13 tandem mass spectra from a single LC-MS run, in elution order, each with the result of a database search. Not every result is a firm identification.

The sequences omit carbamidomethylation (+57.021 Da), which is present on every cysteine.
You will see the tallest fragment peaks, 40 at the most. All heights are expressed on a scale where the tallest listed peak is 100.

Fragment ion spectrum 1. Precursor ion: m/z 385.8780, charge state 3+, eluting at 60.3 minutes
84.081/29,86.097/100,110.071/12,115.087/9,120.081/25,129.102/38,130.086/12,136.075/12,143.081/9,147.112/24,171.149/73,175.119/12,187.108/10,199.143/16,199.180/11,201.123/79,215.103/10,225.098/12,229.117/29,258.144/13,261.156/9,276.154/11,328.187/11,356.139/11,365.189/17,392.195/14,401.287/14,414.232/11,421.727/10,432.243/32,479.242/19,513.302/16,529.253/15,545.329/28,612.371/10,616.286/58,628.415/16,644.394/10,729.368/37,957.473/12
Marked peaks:
y4: 616.286
y5 +L: 729.368
y5++: 365.189
y6++ +L: 421.727
y7 +D: 957.473
y7++: 479.242
b2 +VV: 199.143
a2: 171.149
VD-CO internal: 187.108
DL-CO internal: 201.123
VD internal: 215.103
DL internal: 229.117
Imm-L/I: 86.097
Imm-F: 120.081
Imm-Y: 136.075
Best match: VVDLLRYMF
Probability: 95%

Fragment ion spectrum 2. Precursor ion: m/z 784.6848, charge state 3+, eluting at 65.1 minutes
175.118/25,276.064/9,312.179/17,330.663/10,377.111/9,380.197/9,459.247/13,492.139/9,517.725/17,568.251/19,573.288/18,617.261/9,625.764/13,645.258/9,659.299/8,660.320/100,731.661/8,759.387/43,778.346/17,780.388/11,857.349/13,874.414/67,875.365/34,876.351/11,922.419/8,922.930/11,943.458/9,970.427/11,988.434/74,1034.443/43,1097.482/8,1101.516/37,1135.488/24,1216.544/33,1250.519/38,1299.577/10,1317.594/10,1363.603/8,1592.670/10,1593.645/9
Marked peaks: no ion series assigned
Best match: not identified

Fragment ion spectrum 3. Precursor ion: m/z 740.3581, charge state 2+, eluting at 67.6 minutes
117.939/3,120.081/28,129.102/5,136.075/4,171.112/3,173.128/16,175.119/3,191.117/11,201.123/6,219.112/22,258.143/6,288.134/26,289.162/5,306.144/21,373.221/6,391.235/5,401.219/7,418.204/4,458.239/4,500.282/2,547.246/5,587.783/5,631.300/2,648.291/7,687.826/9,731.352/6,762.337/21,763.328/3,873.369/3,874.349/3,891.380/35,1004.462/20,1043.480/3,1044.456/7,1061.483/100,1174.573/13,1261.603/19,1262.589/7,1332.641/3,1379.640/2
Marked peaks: no ion series assigned
Best match: not identified

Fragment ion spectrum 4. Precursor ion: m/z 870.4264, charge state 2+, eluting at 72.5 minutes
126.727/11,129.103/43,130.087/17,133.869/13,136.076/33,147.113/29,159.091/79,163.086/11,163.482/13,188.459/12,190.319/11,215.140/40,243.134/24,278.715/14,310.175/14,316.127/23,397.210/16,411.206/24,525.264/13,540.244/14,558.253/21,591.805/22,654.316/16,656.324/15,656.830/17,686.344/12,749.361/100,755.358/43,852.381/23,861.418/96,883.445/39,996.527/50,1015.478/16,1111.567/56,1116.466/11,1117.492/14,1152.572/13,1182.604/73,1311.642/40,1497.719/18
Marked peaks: no ion series assigned
Best match: not identified

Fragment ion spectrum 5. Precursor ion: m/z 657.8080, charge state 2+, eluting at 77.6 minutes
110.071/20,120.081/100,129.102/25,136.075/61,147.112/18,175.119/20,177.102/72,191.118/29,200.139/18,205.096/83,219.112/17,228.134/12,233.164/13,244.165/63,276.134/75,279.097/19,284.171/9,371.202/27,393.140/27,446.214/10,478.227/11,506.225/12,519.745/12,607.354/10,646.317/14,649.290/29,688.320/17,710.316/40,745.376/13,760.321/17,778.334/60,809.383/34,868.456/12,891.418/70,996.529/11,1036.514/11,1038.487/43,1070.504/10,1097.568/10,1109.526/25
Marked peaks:
y1 +K: 147.112
y2 +H: 284.171
y3 +S: 371.202
y5 +YD: 649.290
y6 +E: 778.334
y7 +L: 891.418
y7++: 446.214
y8 +F: 1038.487
y8++: 519.745
y9 +A: 1109.526
b2 +GF: 205.096
b3 +A: 276.134
y1-H2O: 129.102
y6-H2O: 760.321
a2: 177.102
FA-CO internal: 191.118
FA internal: 219.112
YD internal: 279.097
Imm-H: 110.071
Imm-F: 120.081
Imm-Y: 136.075
Best match: GFAFLEYDSHK isolated at M+1
Probability: 90%

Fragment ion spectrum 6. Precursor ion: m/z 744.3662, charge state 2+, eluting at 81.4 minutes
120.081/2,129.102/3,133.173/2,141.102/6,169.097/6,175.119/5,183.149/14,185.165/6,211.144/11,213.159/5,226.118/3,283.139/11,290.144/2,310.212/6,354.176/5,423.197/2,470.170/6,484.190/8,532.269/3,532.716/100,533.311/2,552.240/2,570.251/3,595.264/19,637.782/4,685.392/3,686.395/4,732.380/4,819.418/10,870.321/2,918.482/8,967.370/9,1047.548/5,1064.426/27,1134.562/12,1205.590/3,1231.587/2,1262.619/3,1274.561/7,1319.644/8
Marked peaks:
y1 +R: 175.119
y2 +D: 290.144
y4 +LE: 532.269
y6 +SI: 732.380
y7 +S: 819.418
y8 +V: 918.482
y12: 1262.619
b3 +AGP: 226.118
b7: 570.251
b6-H2O: 423.197
b7-H2O: 552.240
Best match: AGPSGAEVSSILEDR
Probability: 85%

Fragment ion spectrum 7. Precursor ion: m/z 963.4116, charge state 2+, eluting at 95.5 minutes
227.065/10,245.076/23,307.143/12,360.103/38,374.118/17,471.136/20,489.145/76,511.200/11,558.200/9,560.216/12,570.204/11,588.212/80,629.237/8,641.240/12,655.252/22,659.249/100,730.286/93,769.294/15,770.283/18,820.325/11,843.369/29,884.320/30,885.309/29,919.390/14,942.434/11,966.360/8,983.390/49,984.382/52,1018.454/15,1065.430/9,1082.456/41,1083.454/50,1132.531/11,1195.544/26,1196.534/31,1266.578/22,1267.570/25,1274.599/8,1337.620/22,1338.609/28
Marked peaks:
y2 +CK: 307.143
y4 +GM[+15.9949]: 511.200
y6 +GS: 655.252
y7 +N[+0.9840]: 770.283
y8 +D: 885.309
y9 +V: 984.382
y10 +V: 1083.454
y11 +L: 1196.534
y12 +A: 1267.570
b6: 659.249
b7 +A: 730.286
b8 +L: 843.369
b9 +V: 942.434
y9-H2O: 966.360
y10-H2O: 1065.430
y11-CH4SO: 1132.531
b6-H2O: 641.240
DE-H2O internal: 227.065
DE internal: 245.076
DED internal: 360.103
Best match: GDEDIEALVVDN[+0.9840]GSGM[+15.9949]CK
Probability: 90%
Also possible: GDEDIEALVVDNGSGM[+15.9949]CK isolated at M+1 [5%]
The extra dalton could be deamidation or an isotope peak.

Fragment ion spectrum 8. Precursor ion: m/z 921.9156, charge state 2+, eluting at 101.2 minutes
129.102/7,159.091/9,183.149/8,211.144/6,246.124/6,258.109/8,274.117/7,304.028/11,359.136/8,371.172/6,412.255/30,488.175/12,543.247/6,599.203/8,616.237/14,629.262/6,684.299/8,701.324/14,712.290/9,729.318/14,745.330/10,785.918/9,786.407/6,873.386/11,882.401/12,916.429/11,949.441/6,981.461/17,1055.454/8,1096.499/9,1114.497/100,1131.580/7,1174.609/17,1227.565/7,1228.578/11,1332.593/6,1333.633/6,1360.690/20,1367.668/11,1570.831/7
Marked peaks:
y5: 629.262
y7 +PF: 873.386
y10 +PGS: 1114.497
y11 +I: 1227.565
b3 +WGD: 359.136
b4 +Q[+0.9840]: 488.175
b5 +Q: 616.237
b6 +I: 729.318
y10-H2O: 1096.499
b5-NH3: 599.203
b6-NH3: 712.290
a6: 701.324
IP-CO internal: 183.149
IP internal: 211.144
Q[+0.9840]Q internal: 258.109
Imm-W: 159.091
y11 isotope: 1228.578
Best match: WGDQ[+0.9840]QIPGSPFCVHVD
Probability: 85%

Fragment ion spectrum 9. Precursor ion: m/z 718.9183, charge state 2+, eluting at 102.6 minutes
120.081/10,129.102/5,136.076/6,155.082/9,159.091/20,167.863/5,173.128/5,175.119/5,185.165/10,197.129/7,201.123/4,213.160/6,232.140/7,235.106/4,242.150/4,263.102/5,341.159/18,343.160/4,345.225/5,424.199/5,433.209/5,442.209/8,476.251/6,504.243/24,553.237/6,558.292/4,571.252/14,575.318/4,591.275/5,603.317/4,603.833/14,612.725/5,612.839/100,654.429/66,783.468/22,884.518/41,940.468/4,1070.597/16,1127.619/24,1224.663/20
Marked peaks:
y1 +R: 175.119
y2 +G: 232.140
y3 +I: 345.225
y6 +PIV: 654.429
y7 +Q[+0.9840]: 783.468
y8 +T: 884.518
y9 +W: 1070.597
y10 +G: 1127.619
y11 +P: 1224.663
y11++: 612.839
b2 +LV: 213.160
y11-H2O++: 603.833
a2: 185.165
PG internal: 155.082
VP internal: 197.129
PGW internal: 341.159
PGWT internal: 442.209
PGWTQ[+0.9840] internal: 571.252
Imm-W: 159.091
Best match: LVPGWTQ[+0.9840]PIVIGR
Probability: 99%

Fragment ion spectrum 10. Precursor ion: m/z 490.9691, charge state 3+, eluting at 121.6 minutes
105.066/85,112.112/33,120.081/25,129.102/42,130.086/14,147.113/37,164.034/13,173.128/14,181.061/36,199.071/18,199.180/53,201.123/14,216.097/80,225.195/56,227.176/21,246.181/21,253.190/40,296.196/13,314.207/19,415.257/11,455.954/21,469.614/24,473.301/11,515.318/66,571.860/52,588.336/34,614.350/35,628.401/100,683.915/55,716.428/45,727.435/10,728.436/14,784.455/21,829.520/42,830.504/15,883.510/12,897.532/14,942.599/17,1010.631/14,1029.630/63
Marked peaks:
y1 +K: 147.113
y2 +V: 246.181
y4 +VQ: 473.301
y8: 829.520
y8++: 415.257
y9 +L: 942.599
b2 +IS: 201.123
y1-H2O: 129.102
y1-NH3: 130.086
a2: 173.128
Best match: ISVEVLSVVAVQVK isolated at M+1
Probability: 85%

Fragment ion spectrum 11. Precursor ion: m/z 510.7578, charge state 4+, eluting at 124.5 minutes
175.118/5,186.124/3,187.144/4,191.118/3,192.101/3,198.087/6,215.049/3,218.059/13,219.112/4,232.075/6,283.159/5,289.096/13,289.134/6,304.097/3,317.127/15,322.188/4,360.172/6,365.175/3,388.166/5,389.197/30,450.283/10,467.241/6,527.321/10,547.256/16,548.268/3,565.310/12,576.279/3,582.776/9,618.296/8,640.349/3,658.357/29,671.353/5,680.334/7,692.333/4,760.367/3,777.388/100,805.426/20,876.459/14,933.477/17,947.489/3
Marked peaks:
y1 +R: 175.118
y2 +F: 322.188
y3 +K: 450.283
y4 +D: 565.310
y4++: 283.159
y5 +D: 680.334
y6 +P: 777.388
y6++: 389.197
y8 +GV: 933.477
y8++: 467.241
y9++ +C: 547.256
y9+++: 365.175
y11++ +AA: 618.296
b5: 527.321
b6 +M: 658.357
b7 +F: 805.426
b8 +A: 876.459
b9 +A: 947.489
b11++ +CG: 582.776
y6-NH3: 760.367
b6-H2O: 640.349
FA-CO internal: 191.118
CG internal: 218.059
FA internal: 219.112
AC internal: 232.075
ACG internal: 289.096
DGM internal: 304.097
CGV internal: 317.127
ACGV internal: 388.166
Best match: KLLDGMFAACGVPDDKFR
Probability: 65%
Also possible: KVLD[+14.0157]GMFAACGVPDDKFR [20%]

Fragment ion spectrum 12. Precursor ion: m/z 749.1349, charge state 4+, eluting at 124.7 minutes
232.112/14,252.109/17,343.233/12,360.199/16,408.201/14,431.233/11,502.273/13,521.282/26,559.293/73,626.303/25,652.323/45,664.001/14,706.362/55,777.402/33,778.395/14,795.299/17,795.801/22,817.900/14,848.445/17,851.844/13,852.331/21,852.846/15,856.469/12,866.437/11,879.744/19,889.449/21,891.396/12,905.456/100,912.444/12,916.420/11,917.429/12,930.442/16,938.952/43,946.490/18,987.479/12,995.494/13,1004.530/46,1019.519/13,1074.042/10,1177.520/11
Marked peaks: no ion series assigned
Best match: none found

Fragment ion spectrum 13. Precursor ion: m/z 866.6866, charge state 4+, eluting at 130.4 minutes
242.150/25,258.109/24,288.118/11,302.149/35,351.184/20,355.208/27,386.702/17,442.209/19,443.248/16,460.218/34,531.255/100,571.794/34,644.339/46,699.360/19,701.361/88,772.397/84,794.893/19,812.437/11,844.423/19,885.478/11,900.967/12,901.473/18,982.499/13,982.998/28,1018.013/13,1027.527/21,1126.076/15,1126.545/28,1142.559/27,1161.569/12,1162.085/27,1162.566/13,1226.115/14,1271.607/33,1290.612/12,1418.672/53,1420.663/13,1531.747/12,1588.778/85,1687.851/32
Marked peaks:
y3 +HAK: 355.208
y6 +CAI: 699.360
y7 +L: 812.437
y9 +TN: 1027.527
y10 +D: 1142.559
y11 +E: 1271.607
y12 +F: 1418.672
y13 +L: 1531.747
y14 +G: 1588.778
y14++: 794.893
y15 +V: 1687.851
y15++: 844.423
y16++ +L: 900.967
y17++ +Y: 982.499
y18++ +A: 1018.013
y21++ +ASE: 1161.569
b2 +[+26.0157]-FQ: 302.149
b4 +SA: 460.218
b5 +A: 531.255
b6 +I: 644.339
b7 +G: 701.361
b8 +A: 772.397
b9 +L: 885.478
b4-H2O: 442.209
LQ internal: 242.150
QE internal: 258.109
EAS internal: 288.118
y16++ isotope: 901.473
y17++ isotope: 982.998
Best match: [+26.0157]-FQSAAIGALQEASEAYLVGLFEDTNLCAIHAK
Probability: 90%

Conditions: The digestion used trypsin. Instrument and fragmentation method: Q Exactive HF, HCD.